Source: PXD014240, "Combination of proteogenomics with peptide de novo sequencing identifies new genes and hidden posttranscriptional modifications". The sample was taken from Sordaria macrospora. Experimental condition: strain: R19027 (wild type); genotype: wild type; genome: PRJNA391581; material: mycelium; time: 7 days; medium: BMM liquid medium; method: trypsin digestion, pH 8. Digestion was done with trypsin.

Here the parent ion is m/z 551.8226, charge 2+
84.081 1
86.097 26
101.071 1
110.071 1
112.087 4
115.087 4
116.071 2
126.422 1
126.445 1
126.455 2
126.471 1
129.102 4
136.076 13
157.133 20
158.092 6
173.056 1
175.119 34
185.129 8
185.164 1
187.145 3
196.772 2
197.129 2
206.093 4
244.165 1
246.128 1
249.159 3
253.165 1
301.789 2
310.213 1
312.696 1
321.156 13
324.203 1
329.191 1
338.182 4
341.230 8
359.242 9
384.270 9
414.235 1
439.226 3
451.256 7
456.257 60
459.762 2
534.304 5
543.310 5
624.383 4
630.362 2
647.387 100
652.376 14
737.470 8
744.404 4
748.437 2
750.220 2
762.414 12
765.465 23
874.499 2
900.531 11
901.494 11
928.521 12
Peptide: ALRDPVIYR - 99%
Elemental formula: C50H83N15O13; Theoretical neutral mass: 1101.6295 Da; Matched intensity: 84%; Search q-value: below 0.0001; Protein match: glutamate--tRNA ligase (SMACR_05130, A0A8S8ZMM9); Position in protein: 275-283; Residues whose order the peaks leave open: A1-L2, P5-V6
Matched peaks: 86.097 imm(L/I), 112.087 imm(R-17), 136.076 imm(Y), 157.133 a2, 158.092 y1-17, 175.119 y1, 185.129 b2, 197.129 PV internal, 310.213 PVI internal, 321.156 y2-17, 338.182 y2, 341.230 b3, 439.226 b4-17, 456.257 b4, 459.762 y7^2, 543.310 parent-17^2, 624.383 a6, 630.362 y5-17, 647.387 y5, 652.376 b6, 737.470 a7, 744.404 y6-18, 748.437 b7-17, 762.414 y6, 765.465 b7, 900.531 a8, 901.494 y7-17, 928.521 b8